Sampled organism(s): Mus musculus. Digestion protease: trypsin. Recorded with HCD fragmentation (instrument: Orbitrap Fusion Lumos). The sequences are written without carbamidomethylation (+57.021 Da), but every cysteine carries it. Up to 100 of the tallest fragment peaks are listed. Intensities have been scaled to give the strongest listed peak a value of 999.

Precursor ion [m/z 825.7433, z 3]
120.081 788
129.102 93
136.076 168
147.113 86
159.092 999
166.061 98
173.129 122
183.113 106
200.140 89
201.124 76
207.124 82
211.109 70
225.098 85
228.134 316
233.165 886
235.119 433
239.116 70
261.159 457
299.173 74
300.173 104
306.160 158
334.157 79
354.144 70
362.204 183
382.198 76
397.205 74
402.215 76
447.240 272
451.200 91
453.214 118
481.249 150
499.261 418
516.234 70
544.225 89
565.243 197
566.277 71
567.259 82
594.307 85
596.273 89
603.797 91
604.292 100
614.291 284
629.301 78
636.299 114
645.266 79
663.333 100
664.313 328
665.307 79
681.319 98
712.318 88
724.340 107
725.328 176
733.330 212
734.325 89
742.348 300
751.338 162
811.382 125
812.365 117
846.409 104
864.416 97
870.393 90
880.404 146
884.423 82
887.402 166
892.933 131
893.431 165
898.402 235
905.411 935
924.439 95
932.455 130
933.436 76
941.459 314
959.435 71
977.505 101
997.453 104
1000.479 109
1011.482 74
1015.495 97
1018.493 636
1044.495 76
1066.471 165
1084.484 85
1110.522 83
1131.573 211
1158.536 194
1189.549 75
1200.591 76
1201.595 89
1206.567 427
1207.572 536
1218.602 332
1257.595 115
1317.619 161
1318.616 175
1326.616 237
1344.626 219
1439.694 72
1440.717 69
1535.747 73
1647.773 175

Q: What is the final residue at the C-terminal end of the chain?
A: Lysine (K).

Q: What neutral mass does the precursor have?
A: Evaluating 3 × (m/z − 1.00728) gives 2474.208 Da.

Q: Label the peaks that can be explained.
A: {"Imm-W": 159.092, "y7": 905.411, "a2": 233.165, "Imm-F": 120.081, "y8": 1018.493, "b2": 261.159, "int PH": 235.119, "y4": 499.261, "y10": 1218.602, "b11-NH3++": 664.313, "y16++": 941.459, "y6": 742.348, "y5": 614.291, "b3": 447.240, "b11-H2O": 1326.616, "b11": 1344.626, "y9": 1131.573, "b9": 1158.536, "y3": 362.204, "y6-NH3": 725.328, "y14": 1647.773, "Imm-Y": 136.076, "y7-H2O": 887.402, "y15++ M+1": 893.431, "int WF-CO": 306.160, "y4-H2O": 481.249, "y15++": 892.933, "y16-H2O++": 932.455, "int SI-CO": 173.129, "y7++": 453.214, "b10": 1257.595, "y8-H2O": 1000.479, "y6-H2O": 724.340, "int SI-H2O": 183.113, "int LW": 300.173, "y1-H2O": 129.102, "y5-H2O": 596.273, "y10-NH3": 1201.595, "y1": 147.113, "b4": 594.307, "int HS": 225.098, "y15-NH3++": 884.423, "int PH-CO": 207.124, "int WF": 334.157, "b10++": 629.301, "b8": 1044.495, "y10-H2O": 1200.591, "int SI": 201.124, "b12-H2O": 1439.694, "int HT": 239.116}

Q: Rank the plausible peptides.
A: {"FLWFPHSENVSIIYQDHTNK": 0.99}

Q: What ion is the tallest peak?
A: Peak m/z 159.092 -> Imm-W: the immonium ion of tryptophan.

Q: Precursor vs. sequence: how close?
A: Calculated m/z 825.7412 implies an error of +2.5 ppm.